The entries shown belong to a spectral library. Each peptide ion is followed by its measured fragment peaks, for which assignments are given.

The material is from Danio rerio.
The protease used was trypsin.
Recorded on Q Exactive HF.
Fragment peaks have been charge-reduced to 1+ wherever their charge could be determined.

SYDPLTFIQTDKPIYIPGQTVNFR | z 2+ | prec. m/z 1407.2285
1) 204.0864/1
2) 211.1444/1 = internal-PL
3) 294.1814/1 = internal-PLT-H2O
4) 312.1922/1 = internal-PLT
5) 366.1314/1 = b3
6) 436.2309/1 = y3
7) 459.2610/2 = internal-PLTF
8) 572.3438/1 = internal-PLTFI
9) 576.2688/1 = b5
10) 636.3481/1 = y5
11) 677.3145/3 = b6
12) 700.3997/1 = internal-PLTFIQ
13) 806.3712/5 = b7-H2O
14) 821.4274/1 = y7
15) 824.3845/8 = b7
16) 901.4489/2 = y8-NH3
17) 916.4716/1
18) 918.4780/52 = y8
19) 920.4689/3
20) 937.4697/7 = b8
21) 959.5140/1
22) 1031.5677/8 = y9
23) 1044.5721/2
24) 1065.5176/2 = b9
25) 1194.6237/8 = y10
26) 1216.1595/1 = y21-NH3²⁺
27) 1216.6429/1
28) 1225.6628/12
29) 1226.1438/2
30) 1282.6470/2
31) 1283.1700/1
32) 1398.2205/1 = precursor-H2O²⁺
33) 1404.7664/41 = y12
34) 1530.8461/4
35) 1532.8639/9 = y13
36) 1533.8455/9
37) 1620.8289/1
38) 1647.8733/3 = y14
39) 1648.9121/3
40) 1748.9386/6 = y15
41) 1782.9030/1 = b15
42) 1858.9510/3
43) 1860.9362/1
44) 1876.9995/6 = y16
45) 1877.9724/8 = b16-H2O
46) 1895.9866/8 = b16
47) 1897.9613/2
48) 1990.0514/5
49) 1990.0654/1 = y17
50) 1992.0756/1
51) 2137.1023/2
52) 2137.1321/3 = y18
53) 2238.1804/4 = y19
54) 2448.3340/29 = y21
55) 2795.4104/9
56) 2813.4331/100
Posterior probability: 0.99